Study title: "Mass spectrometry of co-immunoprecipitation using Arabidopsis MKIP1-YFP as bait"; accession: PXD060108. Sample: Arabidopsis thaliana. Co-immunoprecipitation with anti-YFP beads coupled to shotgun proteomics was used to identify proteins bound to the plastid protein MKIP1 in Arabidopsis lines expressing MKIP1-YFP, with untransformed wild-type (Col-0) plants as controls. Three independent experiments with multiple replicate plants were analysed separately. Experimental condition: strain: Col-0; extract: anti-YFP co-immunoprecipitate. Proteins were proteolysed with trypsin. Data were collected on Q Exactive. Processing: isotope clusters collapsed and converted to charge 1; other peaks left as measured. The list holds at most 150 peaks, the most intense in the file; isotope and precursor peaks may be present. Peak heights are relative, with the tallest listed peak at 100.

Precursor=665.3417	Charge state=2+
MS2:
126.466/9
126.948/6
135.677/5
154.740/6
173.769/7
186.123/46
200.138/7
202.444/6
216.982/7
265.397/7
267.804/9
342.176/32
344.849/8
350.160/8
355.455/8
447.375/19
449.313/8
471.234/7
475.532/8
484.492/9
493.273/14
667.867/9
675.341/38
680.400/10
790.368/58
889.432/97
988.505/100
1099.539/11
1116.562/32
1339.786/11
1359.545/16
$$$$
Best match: NVQVVDGSNELR
P(correct): 0.90
Could also be: nothing close
Modified residues: none
Calculated mass: 1328.6684 Da
Observed mass: 1328.669 Da
Order not fixed by the main ion series: N1-V2, G7-R12
Ions assigned: a2 (186.123), b3 (342.176), y6 (675.341), y7 (790.368), y8 (889.432), y9 (988.505), y10-NH3 (1099.539), y10 (1116.562)